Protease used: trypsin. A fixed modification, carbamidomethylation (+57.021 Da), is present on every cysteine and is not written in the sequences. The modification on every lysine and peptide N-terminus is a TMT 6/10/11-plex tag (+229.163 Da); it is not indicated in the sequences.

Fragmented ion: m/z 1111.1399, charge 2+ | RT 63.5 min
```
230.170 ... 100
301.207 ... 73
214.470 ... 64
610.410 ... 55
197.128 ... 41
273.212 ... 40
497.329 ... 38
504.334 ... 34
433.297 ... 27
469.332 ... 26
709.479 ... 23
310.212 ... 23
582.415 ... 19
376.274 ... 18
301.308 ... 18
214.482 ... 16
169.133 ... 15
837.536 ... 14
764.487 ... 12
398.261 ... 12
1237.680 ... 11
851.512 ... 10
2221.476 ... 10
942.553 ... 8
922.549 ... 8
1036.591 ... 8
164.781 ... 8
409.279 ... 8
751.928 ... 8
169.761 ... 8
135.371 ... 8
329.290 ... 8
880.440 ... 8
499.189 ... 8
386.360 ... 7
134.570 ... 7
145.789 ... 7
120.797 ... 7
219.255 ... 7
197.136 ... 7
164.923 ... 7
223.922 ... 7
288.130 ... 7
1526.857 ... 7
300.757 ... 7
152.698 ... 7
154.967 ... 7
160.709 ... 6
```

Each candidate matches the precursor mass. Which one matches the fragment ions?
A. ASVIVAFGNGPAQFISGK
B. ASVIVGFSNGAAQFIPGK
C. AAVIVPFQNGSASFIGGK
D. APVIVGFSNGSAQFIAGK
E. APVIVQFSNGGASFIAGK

The peptide is APVIVQFSNGGASFIAGK (E).

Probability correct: 99%
Marked peaks: int PV-CO (169.133) | int PV (197.128) | intact tag (230.170) | a1 (273.212) | b1 (301.207) | int PVI (310.212) | y1 (376.274) | b2 (398.261) | int PVIV (409.279) | y2 (433.297) | a3 (469.332) | b3 (497.329) | y3 (504.334) | a4 (582.415) | b4 (610.410) | b5 (709.479) | y5 (764.487) | b6 (837.536) | y6 (851.512) | y7 (922.549) | y9 (1036.591) | y11 (1237.680)